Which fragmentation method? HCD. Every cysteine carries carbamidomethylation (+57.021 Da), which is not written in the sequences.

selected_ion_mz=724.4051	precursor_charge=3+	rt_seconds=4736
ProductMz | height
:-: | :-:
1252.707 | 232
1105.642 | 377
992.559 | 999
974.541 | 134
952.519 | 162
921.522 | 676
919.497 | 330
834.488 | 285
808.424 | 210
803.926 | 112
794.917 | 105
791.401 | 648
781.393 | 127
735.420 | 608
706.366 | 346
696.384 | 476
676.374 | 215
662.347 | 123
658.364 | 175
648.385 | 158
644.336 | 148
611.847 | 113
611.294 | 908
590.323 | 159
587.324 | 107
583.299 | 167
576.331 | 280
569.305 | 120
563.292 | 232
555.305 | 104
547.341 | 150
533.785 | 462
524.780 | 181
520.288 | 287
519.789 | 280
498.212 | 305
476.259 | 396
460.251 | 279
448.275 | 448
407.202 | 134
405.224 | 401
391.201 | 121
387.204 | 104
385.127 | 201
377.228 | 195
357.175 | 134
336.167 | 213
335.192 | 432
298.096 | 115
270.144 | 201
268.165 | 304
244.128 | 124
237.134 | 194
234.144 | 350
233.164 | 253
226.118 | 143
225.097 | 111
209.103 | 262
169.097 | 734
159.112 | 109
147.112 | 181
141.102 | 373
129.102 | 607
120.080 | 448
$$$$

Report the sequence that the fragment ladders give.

Precursor: m/z 724.4051; charge: 3+; neutral mass: 2170.193 Da.

y series | from C-terminus | start H2O + H+ (19.018):
y1 147.112: +128.094 = K
y2 234.144: +87.032 = S
y3 335.192: +101.048 = T
y4 448.275: +113.083 = L/I
y5 547.341: +99.066 = V
y6 648.385: +101.044 = T
y7 735.420: +87.035 = S
y8 834.488: +99.068 = V
y9 921.522: +87.034 = S
y10 992.559: +71.037 = A
y11 1105.642: +113.083 = L/I
y12 1252.707: +147.065 = F
Spacing between the final y ion and MH+: 918.49 = a gap that this step does not resolve

Beginning at a proton (1.007), read the b ions from the N-terminus:
b2 169.097: +168.090 = tentatively A + P, order unknown
b3 268.165: +99.068 = V
b4 405.224: +137.059 = H
b5 476.259: +71.035 = A
b6 563.292: +87.033 = S
b7 676.374: +113.082 = L/I
b8 791.401: +115.027 = D
b9 919.497: +128.096 = K

Putting the steps together: [168.090]VHASLDKFLASVSTVLTSK. This is not a full sequence. Mass does not tell L from I, so L stands for either.

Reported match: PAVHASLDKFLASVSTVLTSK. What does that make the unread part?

PA accounts for the 168.090 gap (calc. 168.090).
The whole peptide comes to 2170.200 Da, against 2170.193 measured.

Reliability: 99%
Annotation:
147.112 → y1
234.144 → y2
335.192 → y3
448.275 → y4
547.341 → y5
648.385 → y6
735.420 → y7
834.488 → y8
921.522 → y9
992.559 → y10
1105.642 → y11
1252.707 → y12
952.519 → y18^2
169.097 → b2
268.165 → b3
405.224 → b4
476.259 → b5
563.292 → b6
676.374 → b7
791.401 → b8
919.497 → b9
460.251 → b9^2
533.785 → b10^2
590.323 → b11^2
129.102 → y1-H2O
974.541 → y10-H2O
658.364 → b7-H2O
387.204 → b8-H2O^2
524.780 → b10-H2O^2
803.926 → b16-H2O^2
141.102 → a2
377.228 → a4
209.103 → internal-HA
237.134 → internal-VH
244.128 → internal-DK
120.080 → imm(F)